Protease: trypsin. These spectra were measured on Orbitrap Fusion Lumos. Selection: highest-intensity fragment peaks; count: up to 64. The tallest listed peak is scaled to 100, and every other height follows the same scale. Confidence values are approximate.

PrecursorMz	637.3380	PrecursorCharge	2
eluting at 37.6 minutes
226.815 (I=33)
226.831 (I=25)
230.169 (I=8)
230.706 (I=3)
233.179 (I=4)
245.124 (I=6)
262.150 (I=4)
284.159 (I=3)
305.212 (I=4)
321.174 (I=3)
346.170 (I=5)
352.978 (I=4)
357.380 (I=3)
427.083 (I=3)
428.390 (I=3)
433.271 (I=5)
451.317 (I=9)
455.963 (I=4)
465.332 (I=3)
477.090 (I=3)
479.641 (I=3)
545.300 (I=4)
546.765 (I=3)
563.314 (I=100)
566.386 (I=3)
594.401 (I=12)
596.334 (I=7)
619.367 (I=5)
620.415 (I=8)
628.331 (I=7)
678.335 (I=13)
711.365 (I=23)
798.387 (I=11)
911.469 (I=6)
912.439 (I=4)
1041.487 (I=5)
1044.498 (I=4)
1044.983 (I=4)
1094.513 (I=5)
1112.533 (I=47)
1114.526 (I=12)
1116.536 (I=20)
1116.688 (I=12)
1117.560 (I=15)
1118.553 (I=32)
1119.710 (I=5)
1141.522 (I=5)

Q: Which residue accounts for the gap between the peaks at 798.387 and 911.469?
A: The residue matching the gap of 113.082 is leucine or isoleucine (L/I), residue mass 113.084.

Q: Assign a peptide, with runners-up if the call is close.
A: [+304.2071]-GAYN[+0.9840]SITSR
Assignment confidence: 99%

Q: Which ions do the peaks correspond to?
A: 245.124 (y2-NH3), 262.150 (y2), 305.212 (cleaved tag), 346.170 (y3-NH3), 433.271 (b2), 545.300 (y5-H2O), 563.314 (y5), 596.334 (b3), 628.331 (parent-H2O^2+), 678.335 (y6), 711.365 (b4), 798.387 (b5), 911.469 (b6), 912.439 (y8)

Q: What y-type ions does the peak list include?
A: y2, y5, y6 and y8.